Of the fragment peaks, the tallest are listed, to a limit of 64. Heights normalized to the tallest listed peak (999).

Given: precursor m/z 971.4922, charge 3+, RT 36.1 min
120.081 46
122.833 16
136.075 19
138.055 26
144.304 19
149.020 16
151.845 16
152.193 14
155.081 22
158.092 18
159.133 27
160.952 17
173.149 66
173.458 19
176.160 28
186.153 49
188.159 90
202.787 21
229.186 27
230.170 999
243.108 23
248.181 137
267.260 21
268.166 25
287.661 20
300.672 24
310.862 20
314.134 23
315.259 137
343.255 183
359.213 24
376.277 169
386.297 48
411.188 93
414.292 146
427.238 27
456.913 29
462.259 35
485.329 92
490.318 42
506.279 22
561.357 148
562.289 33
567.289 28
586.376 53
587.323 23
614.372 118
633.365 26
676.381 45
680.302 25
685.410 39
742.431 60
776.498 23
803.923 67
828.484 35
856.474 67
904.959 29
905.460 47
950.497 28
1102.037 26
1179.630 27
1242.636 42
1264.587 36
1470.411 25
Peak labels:
| m/z | ion |
|---|---|
| 120.081 | immonium F |
| 230.170 | whole tag |
| 243.108 | internal AGN |
| 314.134 | internal PTD |
| 315.259 | a1 |
| 343.255 | b1 |
| 376.277 | y1 |
| 386.297 | a2 |
| 411.188 | internal PPTD |
| 414.292 | b2 |
| 485.329 | b3 |
| 490.318 | y2 |
| 561.357 | y3 |
| 586.376 | a4 |
| 614.372 | b4 |
| 676.381 | y4 |
| 685.410 | b5 |
| 742.431 | b6 |
| 828.484 | a7 |
| 856.474 | b7 |
| 904.959 | y14++ |
| 905.460 | y14++ 13C |
| 1242.636 | y9 |
ID: [+229.1629]-LAAEAGNM[+15.9949]TRPPTDASFNFDANK[+229.1629]
P(correct): 99%
Calculated monoisotopic mass: 2911.4540 Da
Mass error: +0.3 ppm
Backbone bonds with an ion: 13 of 22
Precursor neutral mass: 2911.455 Da
Residues the ladder does not order: M8-T9, R10-D14, A15-F19

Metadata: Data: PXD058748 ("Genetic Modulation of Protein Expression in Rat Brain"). Source species: Rattus norvegicus. The sample: material: whole brain. Digestion was done with trypsin. The spectra come from Orbitrap Fusion, and fragmentation was by HCD.